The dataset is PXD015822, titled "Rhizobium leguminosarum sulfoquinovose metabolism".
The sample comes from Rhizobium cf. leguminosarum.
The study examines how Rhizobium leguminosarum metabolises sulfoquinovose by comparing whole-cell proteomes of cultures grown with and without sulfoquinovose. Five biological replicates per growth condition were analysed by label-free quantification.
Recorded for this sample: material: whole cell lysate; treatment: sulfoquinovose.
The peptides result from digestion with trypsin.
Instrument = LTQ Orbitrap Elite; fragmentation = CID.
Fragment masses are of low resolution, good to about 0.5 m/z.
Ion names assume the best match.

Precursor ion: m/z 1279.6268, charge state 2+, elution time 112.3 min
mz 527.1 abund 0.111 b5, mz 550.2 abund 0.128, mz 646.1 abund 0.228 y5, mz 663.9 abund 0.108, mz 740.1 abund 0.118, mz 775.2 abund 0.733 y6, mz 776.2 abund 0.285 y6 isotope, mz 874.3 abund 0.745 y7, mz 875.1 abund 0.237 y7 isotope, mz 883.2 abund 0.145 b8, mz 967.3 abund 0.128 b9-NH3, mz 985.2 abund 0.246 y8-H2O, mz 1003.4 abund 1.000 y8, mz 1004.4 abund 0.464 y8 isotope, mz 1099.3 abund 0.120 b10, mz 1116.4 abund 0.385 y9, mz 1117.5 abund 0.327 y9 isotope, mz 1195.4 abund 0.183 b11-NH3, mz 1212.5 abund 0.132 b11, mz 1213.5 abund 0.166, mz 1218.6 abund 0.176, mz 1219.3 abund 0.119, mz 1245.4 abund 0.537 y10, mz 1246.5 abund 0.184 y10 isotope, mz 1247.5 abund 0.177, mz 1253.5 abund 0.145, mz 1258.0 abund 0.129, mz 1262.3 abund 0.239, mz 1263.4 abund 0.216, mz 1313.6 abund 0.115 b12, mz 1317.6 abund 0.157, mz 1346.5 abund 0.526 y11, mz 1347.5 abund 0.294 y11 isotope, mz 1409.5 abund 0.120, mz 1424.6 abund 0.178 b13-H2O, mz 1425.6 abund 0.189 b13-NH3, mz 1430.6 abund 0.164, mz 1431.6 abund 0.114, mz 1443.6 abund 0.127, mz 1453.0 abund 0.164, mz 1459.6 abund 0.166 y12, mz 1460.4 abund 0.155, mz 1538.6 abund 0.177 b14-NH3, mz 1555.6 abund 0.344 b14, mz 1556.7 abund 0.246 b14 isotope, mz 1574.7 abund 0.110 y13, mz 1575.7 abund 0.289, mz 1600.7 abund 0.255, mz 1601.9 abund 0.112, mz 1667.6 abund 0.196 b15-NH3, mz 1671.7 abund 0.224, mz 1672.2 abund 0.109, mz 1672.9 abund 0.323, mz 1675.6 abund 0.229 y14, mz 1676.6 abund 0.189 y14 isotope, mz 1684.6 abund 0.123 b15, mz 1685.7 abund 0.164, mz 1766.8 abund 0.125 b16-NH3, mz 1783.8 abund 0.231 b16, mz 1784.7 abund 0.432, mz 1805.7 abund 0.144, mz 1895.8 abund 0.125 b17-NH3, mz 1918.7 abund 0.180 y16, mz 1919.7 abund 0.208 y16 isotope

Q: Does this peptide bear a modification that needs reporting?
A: No modification to report.

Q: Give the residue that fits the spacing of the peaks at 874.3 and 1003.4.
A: Observed difference: 129.1. Matching residue: glutamate (E). Residue mass: 129.0.

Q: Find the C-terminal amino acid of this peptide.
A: Arginine, R.

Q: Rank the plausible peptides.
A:
- DLANILNETDLTEIEVEQDDLR (confident, 99%)

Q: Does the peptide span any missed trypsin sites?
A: The peptide contains none.

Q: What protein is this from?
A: Biotin carboxyl carrier protein of acetyl-CoA carboxylase (GGI64_000676, A0A7Z0DUL5, Rhizobium leguminosarum), residues 15 to 36; the same sequence is also encoded elsewhere (other genes: 18).